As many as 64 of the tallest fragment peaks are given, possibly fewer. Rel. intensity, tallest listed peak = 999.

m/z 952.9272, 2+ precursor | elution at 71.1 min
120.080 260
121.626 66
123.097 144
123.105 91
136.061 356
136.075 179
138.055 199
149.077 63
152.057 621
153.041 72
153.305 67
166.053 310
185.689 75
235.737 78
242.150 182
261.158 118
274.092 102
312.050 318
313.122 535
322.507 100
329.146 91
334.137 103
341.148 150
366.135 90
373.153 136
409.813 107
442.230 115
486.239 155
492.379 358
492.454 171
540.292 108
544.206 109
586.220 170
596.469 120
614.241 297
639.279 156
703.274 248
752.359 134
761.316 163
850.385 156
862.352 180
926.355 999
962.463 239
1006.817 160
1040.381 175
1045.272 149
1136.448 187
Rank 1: IQAEFYLNPDQSGEFM[+15.9949] - secure, 99%
Modifications: oxidation on M16; Formula: C85H121N19O29S; Share of listed intensity explained: 45%; Observed mass: 1903.840 Da
Peak labels:
120.080 imm(F)
136.075 imm(Y)
166.053 y1
242.150 b2
313.122 y2
329.146 int QAE
334.137 int GEF
341.148 int PDQ
442.230 b4
586.220 y5
614.241 int PDQSGE
752.359 b6
862.352 y8-CH4SO
926.355 y8
962.463 b8-NH3
1136.448 y10-NH3

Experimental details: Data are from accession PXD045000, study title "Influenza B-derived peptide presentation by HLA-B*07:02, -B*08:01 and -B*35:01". Organism(s): Homo sapiens. Sample conditions: strain: C1R.B*35:01; material: B-lymphoblastoid cells; genotype: transfected with HLA-B*35:01; treatment: uninfected; extract: HLA class I peptides immunopurified with W6/32 antibody; fraction: pool 2. The peptides under study were measured in the absence of a protease digestion step. Instrument = Q Exactive.